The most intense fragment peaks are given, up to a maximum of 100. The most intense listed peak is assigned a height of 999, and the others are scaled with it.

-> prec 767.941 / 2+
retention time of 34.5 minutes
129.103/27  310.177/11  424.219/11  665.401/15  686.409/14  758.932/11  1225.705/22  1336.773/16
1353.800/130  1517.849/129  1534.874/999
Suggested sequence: RLREVSEKLNKY
Confidence: probable
Other candidates: nothing close
Molecular formula: C67H115N21O20
Intensity explained: 88%
Backbone bonds with an ion: 4 of 11
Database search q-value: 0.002
From protein: E3 ubiquitin-protein ligase UBR5 (UBR5, O95071)
Position in protein: 21-32
Protein's organism: Homo sapiens
Neutral mass: 1533.867 Da
Peaks accounted for: 310.177 is y2 | 424.219 is y3 | 665.401 is y5 | 758.932 is parent-H2O²⁺ | 1225.705 is b10 | 1336.773 is b11-NH3 | 1353.800 is b11 | 1534.874 is parent

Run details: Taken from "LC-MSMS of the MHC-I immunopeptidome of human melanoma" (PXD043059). Sample source (organism): Homo sapiens. The peptides were measured without protease digestion. Analysis was carried out on orbitrap.